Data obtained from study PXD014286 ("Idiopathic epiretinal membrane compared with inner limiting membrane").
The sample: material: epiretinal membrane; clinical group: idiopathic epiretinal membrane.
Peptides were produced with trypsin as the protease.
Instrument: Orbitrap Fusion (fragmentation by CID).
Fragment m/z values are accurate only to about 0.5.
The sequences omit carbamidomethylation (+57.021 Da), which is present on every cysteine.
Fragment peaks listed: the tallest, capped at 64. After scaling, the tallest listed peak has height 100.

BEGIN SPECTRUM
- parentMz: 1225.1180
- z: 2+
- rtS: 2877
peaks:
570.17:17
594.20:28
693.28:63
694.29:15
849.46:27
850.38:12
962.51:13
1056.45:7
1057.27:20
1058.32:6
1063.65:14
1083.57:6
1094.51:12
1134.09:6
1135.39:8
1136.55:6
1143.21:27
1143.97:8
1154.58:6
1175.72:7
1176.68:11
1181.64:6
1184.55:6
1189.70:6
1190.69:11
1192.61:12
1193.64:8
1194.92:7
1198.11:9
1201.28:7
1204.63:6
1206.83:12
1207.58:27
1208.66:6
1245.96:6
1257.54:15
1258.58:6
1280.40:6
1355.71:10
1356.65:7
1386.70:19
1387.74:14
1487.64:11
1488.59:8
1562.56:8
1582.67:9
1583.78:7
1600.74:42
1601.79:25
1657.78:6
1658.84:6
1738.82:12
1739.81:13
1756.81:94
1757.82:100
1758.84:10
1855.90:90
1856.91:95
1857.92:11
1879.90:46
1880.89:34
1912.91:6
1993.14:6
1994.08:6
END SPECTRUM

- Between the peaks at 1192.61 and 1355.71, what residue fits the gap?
  The gap equals 163.10 and corresponds to tyrosine (Y), which has a residue mass of 163.06.

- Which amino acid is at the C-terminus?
  Glutamine, written Q.

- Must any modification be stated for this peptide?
  No modifications to list.

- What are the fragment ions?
  594.20 -> y6; 693.28 -> y7 +V; 962.51 -> y10 +LGV; 1063.65 -> y11 +T; 1192.61 -> y12 +E; 1355.71 -> y13 +Y; 1582.67 -> y15 +NL; 1879.90 -> y18 +PLS; 1993.14 -> y19 +L; 570.17 -> b6; 1094.51 -> b11; 1257.54 -> b12 +Y; 1386.70 -> b13 +E; 1487.64 -> b14 +T; 1600.74 -> b15 +L; 1657.78 -> b16 +G; 1756.81 -> b17 +V; 1855.90 -> b18 +V; 1912.91 -> b19 +G; 1738.82 -> b17-H2O; 849.46 -> y9 or b9-H2O; 694.29 -> y7 iso1; 1193.64 -> y12 iso1; 1258.58 -> b12 iso1; 1356.65 -> y13 iso1; 1387.74 -> b13 iso1; 1488.59 -> b14 iso1; 1601.79 -> b15 iso1; 1658.84 -> b16 iso1; 1757.82 -> b17 iso1; 1856.91 -> b18 iso1; 1880.89 -> y18 iso1; 1994.08 -> y19 iso1

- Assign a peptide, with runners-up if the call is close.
  1. GCPAALPLSNLYETLGVVGSTTTQ, probability 99%

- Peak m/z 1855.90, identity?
  The peak at m/z 1855.90 comes from b18, that is, the first 18 residues (GCPAALPLSNLYETLGVV), charge 1+.

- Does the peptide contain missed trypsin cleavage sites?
  It has none.

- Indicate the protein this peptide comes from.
  Transforming growth factor-beta-induced protein ig-h3 (TGFBI, Q15582), residues 96 to 119.

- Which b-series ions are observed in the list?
  b6, b11, b12, b13, b14, b15, b16, b17, b18 and b19.